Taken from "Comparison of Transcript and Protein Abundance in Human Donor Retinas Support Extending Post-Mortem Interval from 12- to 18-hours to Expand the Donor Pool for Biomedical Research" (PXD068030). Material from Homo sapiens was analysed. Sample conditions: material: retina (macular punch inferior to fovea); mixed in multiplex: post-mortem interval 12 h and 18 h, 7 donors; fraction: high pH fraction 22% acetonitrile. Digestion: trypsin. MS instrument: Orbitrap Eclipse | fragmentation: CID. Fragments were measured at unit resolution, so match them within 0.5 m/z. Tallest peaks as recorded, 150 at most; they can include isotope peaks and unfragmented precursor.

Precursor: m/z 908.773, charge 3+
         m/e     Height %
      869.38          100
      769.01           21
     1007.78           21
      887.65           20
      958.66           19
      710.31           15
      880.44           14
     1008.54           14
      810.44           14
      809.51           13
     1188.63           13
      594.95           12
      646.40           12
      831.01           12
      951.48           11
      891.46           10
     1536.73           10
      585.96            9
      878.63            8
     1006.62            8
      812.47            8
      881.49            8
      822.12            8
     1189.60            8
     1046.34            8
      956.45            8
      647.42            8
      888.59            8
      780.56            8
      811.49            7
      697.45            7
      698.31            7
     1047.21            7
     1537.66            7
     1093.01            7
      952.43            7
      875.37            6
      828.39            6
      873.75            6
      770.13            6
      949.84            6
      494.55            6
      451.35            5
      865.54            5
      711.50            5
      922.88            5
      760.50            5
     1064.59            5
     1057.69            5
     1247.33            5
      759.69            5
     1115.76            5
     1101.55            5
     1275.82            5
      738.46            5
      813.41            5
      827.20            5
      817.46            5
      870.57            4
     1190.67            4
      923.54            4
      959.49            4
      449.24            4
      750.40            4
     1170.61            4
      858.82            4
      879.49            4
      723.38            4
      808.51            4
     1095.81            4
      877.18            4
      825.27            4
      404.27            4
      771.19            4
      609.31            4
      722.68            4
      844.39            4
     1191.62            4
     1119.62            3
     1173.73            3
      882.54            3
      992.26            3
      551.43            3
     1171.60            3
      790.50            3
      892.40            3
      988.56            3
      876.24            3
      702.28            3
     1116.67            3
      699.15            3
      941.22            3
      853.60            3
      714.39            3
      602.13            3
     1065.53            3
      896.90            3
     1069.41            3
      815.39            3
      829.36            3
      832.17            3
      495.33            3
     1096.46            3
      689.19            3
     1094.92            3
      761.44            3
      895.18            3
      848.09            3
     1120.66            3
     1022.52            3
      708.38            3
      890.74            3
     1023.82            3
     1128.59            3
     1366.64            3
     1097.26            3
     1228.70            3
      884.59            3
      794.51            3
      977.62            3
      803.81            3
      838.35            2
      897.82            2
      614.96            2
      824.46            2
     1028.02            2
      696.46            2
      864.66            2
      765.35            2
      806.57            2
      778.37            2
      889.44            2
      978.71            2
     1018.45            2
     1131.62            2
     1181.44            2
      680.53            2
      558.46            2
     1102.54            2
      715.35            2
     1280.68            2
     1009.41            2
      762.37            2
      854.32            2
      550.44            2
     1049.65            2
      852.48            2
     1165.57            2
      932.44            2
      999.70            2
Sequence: [+304.2071]-HGESIC[+57.0215]LSPC[+57.0215]NTLAAVTDDFGR
Confidence in the match: very high, 99%
Mods: a TMTpro tag on the N-terminus, carbamidomethylation on C6 and carbamidomethylation on C10
Molecular formula: C108[13C]7H183N31[15N]2O39S2
Share of listed intensity explained: 47%
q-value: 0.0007
Source protein: Rab3 GTPase-activating protein non-catalytic subunit (RAB3GAP2, Q9H2M9)
Protein's organism: Homo sapiens
What each peak is: 869.38 [y16++]; 769.01 [y14++]; 1007.78 [b16++]; 887.65 [b13++]; 958.66 [b15++]; 710.31 [y6+]; 880.44 [y8+]; 810.44 [b5-H2O+]; 809.51 [y7+]; 1188.63 [b8+]; 594.95 [b8++]; 831.01 [b12++]; 951.48 [y9+]; 1536.73 [y14+]; 585.96 [b8-H2O++]; 878.63 [b13-H2O++]; 812.47 [y15++]; 881.49 [y8+ 13C]; 822.12 [b12-H2O++]; 1189.60 [b8+ 13C]; 811.49 [b5-H2O+ 13C]; 1537.66 [y14+ 13C]; 952.43 [y9+ 13C]; 828.39 [b5+]; 711.50 [y6+ 13C]; 1064.59 [y10+]; 1101.55 [b7+]; 609.31 [y5+]; 988.56 [b6+]; 1065.53 [y10+ 13C]; 829.36 [b5+ 13C]; 1102.54 [b7+ 13C]; 1165.57 [y11+]